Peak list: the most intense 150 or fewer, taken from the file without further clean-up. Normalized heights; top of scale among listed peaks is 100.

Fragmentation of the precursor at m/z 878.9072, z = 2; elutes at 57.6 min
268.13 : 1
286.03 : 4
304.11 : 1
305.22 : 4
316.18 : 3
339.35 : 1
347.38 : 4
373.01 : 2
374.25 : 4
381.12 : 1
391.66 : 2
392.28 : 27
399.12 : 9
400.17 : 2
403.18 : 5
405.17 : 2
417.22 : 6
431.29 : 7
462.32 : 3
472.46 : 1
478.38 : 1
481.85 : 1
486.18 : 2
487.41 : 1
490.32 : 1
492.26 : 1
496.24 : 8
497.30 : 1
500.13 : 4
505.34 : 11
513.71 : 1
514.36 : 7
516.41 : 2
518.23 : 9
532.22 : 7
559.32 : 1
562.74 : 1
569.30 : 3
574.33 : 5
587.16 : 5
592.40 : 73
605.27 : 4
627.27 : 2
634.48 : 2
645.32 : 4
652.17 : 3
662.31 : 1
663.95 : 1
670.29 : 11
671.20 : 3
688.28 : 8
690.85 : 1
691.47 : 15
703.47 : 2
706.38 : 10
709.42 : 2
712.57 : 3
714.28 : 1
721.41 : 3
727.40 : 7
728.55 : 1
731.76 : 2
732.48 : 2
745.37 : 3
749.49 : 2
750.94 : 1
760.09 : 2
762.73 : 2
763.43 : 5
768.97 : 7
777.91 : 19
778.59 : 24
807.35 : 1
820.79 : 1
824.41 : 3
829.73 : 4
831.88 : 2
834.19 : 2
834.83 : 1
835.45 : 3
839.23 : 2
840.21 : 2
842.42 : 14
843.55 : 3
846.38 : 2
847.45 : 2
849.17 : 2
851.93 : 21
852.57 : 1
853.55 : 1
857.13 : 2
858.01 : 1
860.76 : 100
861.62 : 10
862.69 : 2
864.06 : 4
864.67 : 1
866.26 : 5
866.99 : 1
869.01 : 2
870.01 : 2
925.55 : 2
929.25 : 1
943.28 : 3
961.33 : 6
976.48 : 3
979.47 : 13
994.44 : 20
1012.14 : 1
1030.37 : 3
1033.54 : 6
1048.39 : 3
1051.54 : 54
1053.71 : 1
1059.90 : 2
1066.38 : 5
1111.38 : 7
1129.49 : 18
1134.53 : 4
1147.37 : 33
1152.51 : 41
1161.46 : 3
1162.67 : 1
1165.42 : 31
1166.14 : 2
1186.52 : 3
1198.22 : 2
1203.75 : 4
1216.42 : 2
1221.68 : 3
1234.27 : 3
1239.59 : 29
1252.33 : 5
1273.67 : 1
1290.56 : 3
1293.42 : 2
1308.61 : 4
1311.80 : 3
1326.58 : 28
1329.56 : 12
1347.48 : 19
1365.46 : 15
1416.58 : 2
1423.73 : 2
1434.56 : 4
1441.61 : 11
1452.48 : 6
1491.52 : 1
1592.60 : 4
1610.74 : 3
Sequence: SDIDSSTGDTSVSISGTK
Match confidence: confident
Other possibilities: n/a
Calculated monoisotopic mass: 1755.8010 Da; Matched intensity: 57%; Neutral mass: 1755.800 Da; Stretches of unproven order: D9-T10, G16-T17
Labelled peaks:
ion	m/z
y3	305.22
y4	392.28
y5	505.34
y6	592.40
y7	691.47
y8	778.59
y10	994.44
y11	1051.54
y12	1152.51
y13	1239.59
y14	1326.58
y15	1441.61
y15^2	721.41
y16^2	777.91
y17^2	835.45
b3	316.18
b5	518.23
b6	605.27
b7	706.38
b8	763.43
b10	979.47
b11	1066.38
b12	1165.42
b14	1365.46
b17	1610.74
y4-H2O	374.25
y6-H2O	574.33
y10-H2O	976.48
y11-H2O	1033.54
y12-H2O	1134.53
y13-H2O	1221.68
y14-H2O	1308.61
y15-H2O	1423.73
b5-H2O	500.13
b6-H2O	587.16
b7-H2O	688.28
b8-H2O	745.37
b10-H2O	961.33
b11-H2O	1048.39
b12-H2O	1147.37
b14-H2O	1347.48
b15-H2O	1434.56
b17-H2O	1592.60
a4	403.18

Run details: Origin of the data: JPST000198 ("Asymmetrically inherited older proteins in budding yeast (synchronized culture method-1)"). The sample under study is from Saccharomyces cerevisiae. The digesting enzyme was trypsin. Instrument = LTQ Orbitrap. Fragment tolerance: 0.5 m/z.